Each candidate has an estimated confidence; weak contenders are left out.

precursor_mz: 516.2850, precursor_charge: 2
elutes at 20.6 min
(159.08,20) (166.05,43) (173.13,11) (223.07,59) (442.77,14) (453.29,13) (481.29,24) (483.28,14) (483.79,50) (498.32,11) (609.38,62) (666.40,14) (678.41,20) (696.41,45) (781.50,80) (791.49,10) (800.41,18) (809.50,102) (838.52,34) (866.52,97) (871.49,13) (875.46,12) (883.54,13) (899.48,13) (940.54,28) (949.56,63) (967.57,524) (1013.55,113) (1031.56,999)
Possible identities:
1. RPQVKSLGM(ox) [0.99]
Formula: C43H78N14O13S; Mass error: -3.8 ppm; Source protein: Dynein axonemal heavy chain 17 (DNAH17, Q9UFH2); Location: 2898-2906; Observed mass: 1030.555 Da; Residues whose order the peaks leave open: P2-V4
Assignments: p+ (1031.56) | b(7)+ (809.50) | b(8)+ (866.52) | a(7)+ (781.50) | b(5)+ (609.38) | y(2)+ (223.07) | b(6)+ (696.41) | y(1)+ (166.05) | b(4)+ (481.29) | y(2)-CH4SO+ (159.08) | b(6)-H2O+ (678.41) | a(4)+ (453.29) | y(8)+ (875.46) | b(7)-H2O+ (791.49)

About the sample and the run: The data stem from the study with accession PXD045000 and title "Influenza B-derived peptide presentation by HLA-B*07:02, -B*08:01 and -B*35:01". Organism: Homo sapiens. Peptides analyzed as is, no protease digest. Instrument: Q Exactive.